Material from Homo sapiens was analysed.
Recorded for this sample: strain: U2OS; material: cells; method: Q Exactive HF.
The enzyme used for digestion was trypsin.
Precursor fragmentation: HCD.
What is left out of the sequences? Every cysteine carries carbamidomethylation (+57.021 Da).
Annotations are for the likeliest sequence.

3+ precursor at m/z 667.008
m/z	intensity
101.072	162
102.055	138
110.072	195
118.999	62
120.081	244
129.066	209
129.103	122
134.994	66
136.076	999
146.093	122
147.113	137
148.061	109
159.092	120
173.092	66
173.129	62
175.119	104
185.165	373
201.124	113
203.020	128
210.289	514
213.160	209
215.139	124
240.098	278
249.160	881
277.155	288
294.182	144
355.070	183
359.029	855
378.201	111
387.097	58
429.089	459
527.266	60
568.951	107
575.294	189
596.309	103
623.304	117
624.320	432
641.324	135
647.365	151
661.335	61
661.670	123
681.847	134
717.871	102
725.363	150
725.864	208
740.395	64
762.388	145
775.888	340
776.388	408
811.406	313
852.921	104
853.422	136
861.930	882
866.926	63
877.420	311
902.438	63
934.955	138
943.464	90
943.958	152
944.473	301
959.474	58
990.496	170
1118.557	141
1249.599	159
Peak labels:
101.072 → immonium Q
129.103 → y1-H2O
136.076 → immonium Y
147.113 → y1
173.092 → int. TA
173.129 → int. SL-CO
201.124 → int. SL
249.160 → a2
277.155 → b2
378.201 → b3
647.365 → y5
661.335 → prec-NH3+++
661.670 → prec-NH3+++ isotope
681.847 → y11++
725.363 → y12++
725.864 → y12++ isotope
762.388 → y6
775.888 → y13++
776.388 → y13++ isotope
811.406 → y14++
852.921 → y15-H2O++
853.422 → y15-NH3++
861.930 → y15++
877.420 → y7
934.955 → y16-NH3++
943.464 → y16++
943.958 → y16++ isotope
990.496 → y8
1118.557 → y9
1249.599 → y10
First choice: LYTATSLMQIDDNVMRK (almost certain, 99%)
Modified residues: none
Chemical formula: C85H143N23O28S2
Calculated monoisotopic mass: 1997.9914 Da
Cleavages seen: 13 of 16
Protein match: Monoacylglycerol lipase ABHD2 (ABHD2, P08910)
Position in protein: 294-310
Measured neutral mass: 1998.002 Da